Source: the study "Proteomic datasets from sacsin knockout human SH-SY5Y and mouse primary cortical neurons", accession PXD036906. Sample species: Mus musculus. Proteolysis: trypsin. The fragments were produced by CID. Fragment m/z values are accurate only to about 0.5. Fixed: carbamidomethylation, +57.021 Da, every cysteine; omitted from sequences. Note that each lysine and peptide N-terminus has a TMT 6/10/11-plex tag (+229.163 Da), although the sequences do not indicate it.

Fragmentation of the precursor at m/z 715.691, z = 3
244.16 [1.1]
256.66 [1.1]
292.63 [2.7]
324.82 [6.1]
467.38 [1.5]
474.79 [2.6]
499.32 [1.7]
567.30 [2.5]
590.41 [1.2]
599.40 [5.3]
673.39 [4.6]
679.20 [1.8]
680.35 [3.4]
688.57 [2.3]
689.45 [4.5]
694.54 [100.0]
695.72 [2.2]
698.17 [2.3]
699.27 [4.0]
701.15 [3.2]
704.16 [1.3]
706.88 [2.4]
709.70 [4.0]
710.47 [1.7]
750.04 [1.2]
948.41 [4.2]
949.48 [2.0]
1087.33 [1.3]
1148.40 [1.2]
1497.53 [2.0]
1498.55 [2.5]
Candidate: M[Oxidation]RN[Deamidated]GYELSPTAAANFTR
How sure: 0.75
Alternative assignments: something else (confidence 0.25)
Precursor neutral mass: 2144.051 Da
Fragment annotation: 324.82: b3++; 599.40: b8++; 689.45: b10-H2O++; 948.41: y9; 709.70: parent-H2O+++; 474.79: y9++; 698.17: b10++; 949.48: y9 isotope; 1497.53: y14; 679.20: y6; 1148.40: y11